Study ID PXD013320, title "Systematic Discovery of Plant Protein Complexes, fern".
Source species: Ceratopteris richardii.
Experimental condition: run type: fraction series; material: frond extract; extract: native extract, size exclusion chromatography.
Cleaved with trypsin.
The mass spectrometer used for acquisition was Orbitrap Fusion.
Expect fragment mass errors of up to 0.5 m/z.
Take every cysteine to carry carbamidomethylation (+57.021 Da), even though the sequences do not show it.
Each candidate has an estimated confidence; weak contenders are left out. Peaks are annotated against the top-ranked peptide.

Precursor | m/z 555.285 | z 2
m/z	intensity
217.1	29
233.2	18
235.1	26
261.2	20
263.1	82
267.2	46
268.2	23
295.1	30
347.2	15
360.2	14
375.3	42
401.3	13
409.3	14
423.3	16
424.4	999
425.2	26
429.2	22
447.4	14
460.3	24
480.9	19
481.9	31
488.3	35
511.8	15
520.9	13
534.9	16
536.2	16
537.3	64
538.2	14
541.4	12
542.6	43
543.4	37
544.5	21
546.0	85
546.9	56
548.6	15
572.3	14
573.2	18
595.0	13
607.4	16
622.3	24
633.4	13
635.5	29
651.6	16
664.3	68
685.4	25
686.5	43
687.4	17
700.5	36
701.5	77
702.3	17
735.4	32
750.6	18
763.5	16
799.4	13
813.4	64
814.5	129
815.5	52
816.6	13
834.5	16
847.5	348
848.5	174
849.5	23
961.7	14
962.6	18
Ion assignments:
424.4: y7²⁺
847.5: y7
848.5: y7 13C
546.0: parent-H2O²⁺
263.1: b2
375.3: y3
488.3: y4
735.4: b6
481.9: y8²⁺
635.5: y5
235.1: a2
622.3: b5
Sequences that fit:
* FDPDFISIR | 0.99
Modified residues: none
Bonds covered: 5 of 8
Protein match: V-type proton ATPase catalytic subunit A (KP509_37G042600, A0A8T2Q8K7)
Residues: 471-479
Taxon: Ceratopteris richardii
Order taken from the database: P3-D4, S7-R9